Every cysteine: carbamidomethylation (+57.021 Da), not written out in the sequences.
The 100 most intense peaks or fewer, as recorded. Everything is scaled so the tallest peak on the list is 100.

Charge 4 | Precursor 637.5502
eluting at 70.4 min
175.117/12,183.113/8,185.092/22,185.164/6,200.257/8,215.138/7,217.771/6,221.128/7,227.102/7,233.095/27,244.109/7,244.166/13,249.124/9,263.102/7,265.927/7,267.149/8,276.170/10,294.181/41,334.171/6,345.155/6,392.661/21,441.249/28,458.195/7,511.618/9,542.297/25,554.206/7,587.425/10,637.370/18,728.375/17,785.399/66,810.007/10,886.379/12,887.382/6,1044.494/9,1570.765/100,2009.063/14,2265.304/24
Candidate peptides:
1) EMINGEYRHEIDQFGWTFFK, probability 90%
Elemental formula: C118H163N29O33S | Calculated monoisotopic mass: 2546.1689 Da | Precursor mass error: +1.1 ppm | Protein: EF-hand domain-containing protein (A0A5K4FCA5) | Protein's organism: Schistosoma mansoni | Residues whose order the peaks leave open: E1-F14, F19-K20
Ions assigned:
221.13 y3++
233.10 a2
276.17 y2-H2O
294.18 y2
345.16 int(GWT)
441.25 y3
542.30 y4
728.38 y5
785.40 y6

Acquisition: Sample from Schistosoma mansoni. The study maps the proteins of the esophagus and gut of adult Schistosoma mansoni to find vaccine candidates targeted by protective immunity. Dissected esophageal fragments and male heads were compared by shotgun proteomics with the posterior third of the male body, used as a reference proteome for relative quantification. Experimental condition: material: esophageal fragment; time: adult, 45 days after mouse infection. Cleaved with trypsin.